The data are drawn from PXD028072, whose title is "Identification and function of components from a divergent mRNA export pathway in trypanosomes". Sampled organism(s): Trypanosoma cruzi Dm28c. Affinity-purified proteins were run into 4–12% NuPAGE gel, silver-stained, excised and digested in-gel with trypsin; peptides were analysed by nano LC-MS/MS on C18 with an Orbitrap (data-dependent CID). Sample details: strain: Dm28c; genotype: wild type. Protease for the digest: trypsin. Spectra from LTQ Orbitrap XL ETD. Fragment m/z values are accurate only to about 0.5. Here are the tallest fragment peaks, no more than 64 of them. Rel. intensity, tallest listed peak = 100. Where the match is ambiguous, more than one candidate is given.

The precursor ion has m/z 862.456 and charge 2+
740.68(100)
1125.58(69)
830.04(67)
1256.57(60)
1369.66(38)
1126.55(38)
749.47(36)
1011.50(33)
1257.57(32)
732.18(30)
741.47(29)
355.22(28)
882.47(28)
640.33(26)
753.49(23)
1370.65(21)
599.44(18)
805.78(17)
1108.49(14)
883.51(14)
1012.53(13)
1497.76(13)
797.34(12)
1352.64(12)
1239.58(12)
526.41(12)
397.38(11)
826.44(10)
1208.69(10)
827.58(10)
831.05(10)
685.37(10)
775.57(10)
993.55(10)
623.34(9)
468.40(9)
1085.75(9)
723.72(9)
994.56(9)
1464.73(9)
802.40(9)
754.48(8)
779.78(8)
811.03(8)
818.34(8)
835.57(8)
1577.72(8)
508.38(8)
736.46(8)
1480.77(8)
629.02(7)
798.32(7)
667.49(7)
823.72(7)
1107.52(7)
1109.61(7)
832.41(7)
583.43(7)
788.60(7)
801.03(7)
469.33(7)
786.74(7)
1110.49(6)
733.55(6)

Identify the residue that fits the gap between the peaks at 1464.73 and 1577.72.
Gap 112.99: leucine or isoleucine (L/I), residue mass 113.08.

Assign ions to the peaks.
- b3, 355.22
- y3, 397.38
- b4, 468.40
- y4-18, 508.38
- y4, 526.41
- b5, 599.44
- y5-17, 623.34
- y10^2, 629.02
- y5, 640.33
- a6 or y11^2, 685.37
- y6-17, 736.46
- y12^2, 749.47
- y6, 753.49
- y6 isotope, 754.48
- y7, 882.47
- y7 isotope, 883.51
- y8-18, 993.55
- y8, 1011.50
- y8 isotope, 1012.53
- y9-18, 1107.52
- y9-17, 1108.49
- y9-17 isotope, 1109.61
- y9, 1125.58
- y9 isotope, 1126.55
- y10-17, 1239.58
- y10, 1256.57
- y10 isotope, 1257.57
- y11-17, 1352.64
- y11, 1369.66
- y11 isotope, 1370.65
- b12, 1464.73
- y12-17, 1480.77
- y12, 1497.76
- b13, 1577.72

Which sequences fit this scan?
IIQLMNEELNEHLK
Certainty: very high, 99%
Close rivals: none close